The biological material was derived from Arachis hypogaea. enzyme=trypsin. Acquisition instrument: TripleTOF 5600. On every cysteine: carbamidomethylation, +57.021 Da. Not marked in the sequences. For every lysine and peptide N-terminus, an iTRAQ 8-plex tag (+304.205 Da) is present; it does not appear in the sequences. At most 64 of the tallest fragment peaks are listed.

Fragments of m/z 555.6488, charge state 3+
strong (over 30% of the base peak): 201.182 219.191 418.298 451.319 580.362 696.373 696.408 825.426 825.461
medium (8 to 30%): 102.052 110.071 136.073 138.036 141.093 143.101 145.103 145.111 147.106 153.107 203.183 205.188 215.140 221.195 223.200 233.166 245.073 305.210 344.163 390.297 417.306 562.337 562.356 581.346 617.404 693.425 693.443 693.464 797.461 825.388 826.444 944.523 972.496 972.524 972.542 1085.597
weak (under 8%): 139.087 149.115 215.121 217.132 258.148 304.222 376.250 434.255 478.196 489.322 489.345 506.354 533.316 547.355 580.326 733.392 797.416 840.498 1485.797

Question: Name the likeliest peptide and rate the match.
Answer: IYDEFLEK (confidence 99%)

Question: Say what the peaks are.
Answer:
- 136.073: Imm-Y
- 305.210: tag ion
- 390.297: a1+
- 418.298: b1+
- 451.319: y1+
- 562.356: y2-H2O+
- 580.362: y2+
- 693.443: y3+
- 696.373: b3+
- 825.426: b4+
- 840.498: y4+
- 972.496: b5+
- 1085.597: b6+

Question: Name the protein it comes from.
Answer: aldehyde dehydrogenase (NAD(+)) (Ahy_B01g054897, A0A445AUI1), residues 353 to 360.

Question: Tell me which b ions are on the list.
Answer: b1, b3, b4, b5 and b6.

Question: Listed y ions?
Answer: y1, y2, y3 and y4.